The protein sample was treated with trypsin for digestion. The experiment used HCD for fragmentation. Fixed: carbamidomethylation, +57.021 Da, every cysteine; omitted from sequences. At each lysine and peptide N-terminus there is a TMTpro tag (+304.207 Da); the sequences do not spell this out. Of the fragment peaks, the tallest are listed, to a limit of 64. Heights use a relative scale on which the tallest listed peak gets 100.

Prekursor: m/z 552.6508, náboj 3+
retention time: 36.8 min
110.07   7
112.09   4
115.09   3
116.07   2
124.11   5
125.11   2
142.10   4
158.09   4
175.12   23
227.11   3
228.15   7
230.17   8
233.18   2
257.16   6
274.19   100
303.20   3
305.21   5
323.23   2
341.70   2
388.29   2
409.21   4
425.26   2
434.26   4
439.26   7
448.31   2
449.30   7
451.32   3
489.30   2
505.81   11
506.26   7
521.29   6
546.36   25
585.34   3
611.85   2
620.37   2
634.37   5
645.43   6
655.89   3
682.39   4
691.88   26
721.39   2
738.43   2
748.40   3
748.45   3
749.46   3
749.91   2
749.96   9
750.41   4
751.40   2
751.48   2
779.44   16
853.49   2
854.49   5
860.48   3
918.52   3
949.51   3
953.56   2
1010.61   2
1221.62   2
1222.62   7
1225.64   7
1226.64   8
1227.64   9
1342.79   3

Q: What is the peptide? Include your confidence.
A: ESISRPPPVDVR
Confidence in the match: very strong, 99%

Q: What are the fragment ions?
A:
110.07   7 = unknown
112.09   4 = R-NH3 immonium
115.09   3 = unknown
116.07   2 = unknown
124.11   5 = unknown
125.11   2 = unknown
142.10   4 = unknown
158.09   4 = y1-NH3
175.12   23 = y1
227.11   3 = unknown
228.15   7 = unknown
230.17   8 = unknown
233.18   2 = unknown
257.16   6 = y2-NH3
274.19   100 = y2
303.20   3 = unknown
305.21   5 = whole tag
323.23   2 = unknown
341.70   2 = y6++
388.29   2 = unknown
409.21   4 = internal PPVD
425.26   2 = unknown
434.26   4 = b1
439.26   7 = b5++
448.31   2 = unknown
449.30   7 = unknown
451.32   3 = unknown
489.30   2 = unknown
505.81   11 = unknown
506.26   7 = internal PPPVD
521.29   6 = b2
546.36   25 = unknown
585.34   3 = y5
611.85   2 = y11++
620.37   2 = unknown
634.37   5 = b3
645.43   6 = unknown
655.89   3 = unknown
682.39   4 = y6
691.88   26 = b10++
721.39   2 = unknown
738.43   2 = unknown
748.40   3 = unknown
748.45   3 = unknown
749.46   3 = unknown
749.91   2 = unknown
749.96   9 = unknown
750.41   4 = unknown
751.40   2 = unknown
751.48   2 = unknown
779.44   16 = y7
853.49   2 = unknown
854.49   5 = unknown
860.48   3 = b5-NH3
918.52   3 = y8-NH3
949.51   3 = unknown
953.56   2 = unknown
1010.61   2 = unknown
1221.62   2 = unknown
1222.62   7 = unknown
1225.64   7 = unknown
1226.64   8 = unknown
1227.64   9 = unknown
1342.79   3 = unknown